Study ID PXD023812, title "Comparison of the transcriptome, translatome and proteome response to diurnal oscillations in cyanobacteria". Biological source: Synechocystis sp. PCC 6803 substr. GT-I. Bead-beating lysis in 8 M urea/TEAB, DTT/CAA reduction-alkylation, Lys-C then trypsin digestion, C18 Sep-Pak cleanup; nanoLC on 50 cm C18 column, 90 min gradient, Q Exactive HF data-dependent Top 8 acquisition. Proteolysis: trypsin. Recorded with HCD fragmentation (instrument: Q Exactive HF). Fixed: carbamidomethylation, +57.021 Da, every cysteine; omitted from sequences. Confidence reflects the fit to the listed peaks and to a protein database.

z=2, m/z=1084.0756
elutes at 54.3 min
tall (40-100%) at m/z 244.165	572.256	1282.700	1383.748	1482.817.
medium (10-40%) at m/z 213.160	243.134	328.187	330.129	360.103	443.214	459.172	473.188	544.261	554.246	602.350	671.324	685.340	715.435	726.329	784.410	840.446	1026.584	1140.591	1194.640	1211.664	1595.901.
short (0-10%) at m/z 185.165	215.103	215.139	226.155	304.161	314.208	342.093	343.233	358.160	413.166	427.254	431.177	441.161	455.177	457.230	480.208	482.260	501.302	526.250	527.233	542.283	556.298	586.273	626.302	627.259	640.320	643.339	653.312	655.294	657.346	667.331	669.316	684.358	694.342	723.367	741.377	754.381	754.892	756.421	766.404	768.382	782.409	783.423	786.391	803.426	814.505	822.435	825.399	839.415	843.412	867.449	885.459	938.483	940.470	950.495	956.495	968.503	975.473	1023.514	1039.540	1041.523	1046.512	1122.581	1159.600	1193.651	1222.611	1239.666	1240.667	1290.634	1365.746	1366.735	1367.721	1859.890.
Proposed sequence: IEDDVLVTAQGPDVLTSAVPK (prob. 0.99)
Elemental formula: C95H159N23O34; Calculated mass: 2166.1420 Da; Precursor error: -2.5 ppm; Protein match: Xaa-Pro aminopeptidase (pepP, P74468); Protein's organism: Synechocystis sp.; Precursor neutral mass: 2166.137 Da; Order not fixed by the main ion series: I1-E2, Q10-G11, P12-D13, S17-A18, P20-K21
Marked peaks:
  185.17 int. VL-CO
  213.16 int. VL
  215.10 int. DV
  215.14 a2
  226.16 y2-H2O
  243.13 b2
  244.17 y2
  314.21 int. LVT
  328.19 int. DVL
  330.13 int. DDV
  342.09 int. EDD-H2O
  343.23 y3
  358.16 b3
  360.10 int. EDD
  427.25 int. DVLV
  443.21 int. DDVL
  455.18 b4-H2O
  459.17 int. EDDV
  473.19 b4
  501.30 y5
  544.26 a5
  554.25 b5-H2O
  572.26 b5
  602.35 y6
  657.35 a6
  667.33 b6-H2O
  685.34 b6
  715.44 y7
  766.40 b7-H2O
  784.41 b7
  814.51 y8
  867.45 b8-H2O
  885.46 b8
  938.48 b9-H2O
  956.50 b9
  1026.58 y10
  1193.65 y12-H2O
  1194.64 y12-NH3
  1211.66 y12
  1282.70 y13
  1365.75 y14-H2O
  1383.75 y14
  1482.82 y15
  1595.90 y16